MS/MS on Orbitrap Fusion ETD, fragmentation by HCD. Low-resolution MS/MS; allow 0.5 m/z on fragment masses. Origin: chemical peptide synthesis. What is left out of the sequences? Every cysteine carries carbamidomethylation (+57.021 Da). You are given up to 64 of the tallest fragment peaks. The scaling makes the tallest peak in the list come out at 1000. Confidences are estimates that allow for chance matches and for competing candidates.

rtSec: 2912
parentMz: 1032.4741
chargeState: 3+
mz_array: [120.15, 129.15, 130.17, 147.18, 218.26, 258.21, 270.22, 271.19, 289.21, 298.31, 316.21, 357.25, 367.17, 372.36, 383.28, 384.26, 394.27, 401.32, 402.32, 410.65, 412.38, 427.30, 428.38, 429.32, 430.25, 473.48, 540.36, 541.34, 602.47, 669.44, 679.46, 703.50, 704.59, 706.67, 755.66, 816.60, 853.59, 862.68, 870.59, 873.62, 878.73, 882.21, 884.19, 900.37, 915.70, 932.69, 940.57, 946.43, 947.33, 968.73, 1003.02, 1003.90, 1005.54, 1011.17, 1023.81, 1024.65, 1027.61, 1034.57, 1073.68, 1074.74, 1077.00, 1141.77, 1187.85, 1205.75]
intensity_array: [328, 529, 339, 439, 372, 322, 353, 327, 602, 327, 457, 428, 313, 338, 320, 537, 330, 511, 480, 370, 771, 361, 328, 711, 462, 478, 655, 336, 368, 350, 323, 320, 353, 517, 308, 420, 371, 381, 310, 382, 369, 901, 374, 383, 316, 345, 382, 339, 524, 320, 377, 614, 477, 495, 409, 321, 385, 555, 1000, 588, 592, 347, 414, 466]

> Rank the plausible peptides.
  GNLQEECEMLEGFFSHNPCLTEAIAAK: 0.99

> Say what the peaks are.
120.15: imm. F; 129.15: y1-H2O; 147.18: y1; 218.26: y2; 289.21: y3; 402.32: y4; 473.48: y5; 602.47: y6; 703.50: y7; 706.67: y13^2+; 816.60: y8; 853.59: y15^2+; 882.21: y16^2+; 1003.02: y18^2+ or b17-H2O^2+; 1073.68: y10; 1074.74: y10 isotope

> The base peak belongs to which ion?
The signal at m/z 1073.68 corresponds to y10, namely the last 10 residues (PCLTEAIAAK), charge 1+.